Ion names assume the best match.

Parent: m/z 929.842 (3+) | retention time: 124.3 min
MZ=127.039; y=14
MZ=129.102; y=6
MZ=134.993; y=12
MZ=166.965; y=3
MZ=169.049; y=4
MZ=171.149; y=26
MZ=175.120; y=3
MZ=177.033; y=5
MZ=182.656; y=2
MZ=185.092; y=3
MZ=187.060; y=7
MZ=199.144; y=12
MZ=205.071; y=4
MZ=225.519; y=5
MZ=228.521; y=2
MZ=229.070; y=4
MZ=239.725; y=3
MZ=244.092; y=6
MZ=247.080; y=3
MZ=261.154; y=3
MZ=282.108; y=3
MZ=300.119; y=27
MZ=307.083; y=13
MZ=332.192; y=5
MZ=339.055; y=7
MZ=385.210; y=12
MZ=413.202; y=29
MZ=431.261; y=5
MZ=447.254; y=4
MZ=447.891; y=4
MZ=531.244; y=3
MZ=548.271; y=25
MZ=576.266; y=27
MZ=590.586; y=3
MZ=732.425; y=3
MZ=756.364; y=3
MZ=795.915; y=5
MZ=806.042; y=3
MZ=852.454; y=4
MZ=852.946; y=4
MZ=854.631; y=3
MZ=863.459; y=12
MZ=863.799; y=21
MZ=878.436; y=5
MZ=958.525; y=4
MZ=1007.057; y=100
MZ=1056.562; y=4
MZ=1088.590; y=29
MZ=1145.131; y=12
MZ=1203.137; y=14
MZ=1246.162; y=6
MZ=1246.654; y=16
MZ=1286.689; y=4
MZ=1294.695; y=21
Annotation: y1-H2O (129.102), a2 (171.149), internal PS (185.092), b2 (199.144), y2 (261.154), internal PSD-H2O (282.108), internal PSD (300.119), y3 (332.192), internal PSDL (413.202), y4 (431.261), internal PSDLY (576.266), y14++ (795.915), y15++ (852.454), y23+++ (863.459), y23+++ 13C (863.799), y17++ (958.525), y18++ (1007.057), y19++ (1088.590), y20++ (1145.131), y22++ (1246.162), y22++ 13C (1246.654), y23++ (1294.695)
Top candidate: VVPSDLYPLVLGFLRDNQLSEVANK at M+1
Probability: 0.90
Lower-ranked matches: n/a
Modifications: none; Formula: C127H204N32O38; Monoisotopic mass: 2785.5014 Da; Matched intensity: 66%; Bonds covered: 11 of 24; Protein match: Nucleolar and coiled-body phosphoprotein 1 (NOLC1, Q14978); Protein positions: 9-33; Protein's organism: Homo sapiens; Observed mass: 2786.504 Da (M+1 peak); Residues whose order the peaks leave open: S4-D5, L9-V10, G12-E21, N24-K25

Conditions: The sample is from Homo sapiens. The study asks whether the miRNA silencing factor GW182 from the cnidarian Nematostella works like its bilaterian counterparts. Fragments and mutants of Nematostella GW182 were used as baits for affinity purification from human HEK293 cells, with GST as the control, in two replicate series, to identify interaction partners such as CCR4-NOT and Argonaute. Experimental condition: strain: HEK293; material: cells; method: affinity purification LC-MS/MS, Q Exactive; treatment: Nematostella GW182 full-length bait. Digestion of the proteins employed trypsin. Fragmentation used: HCD.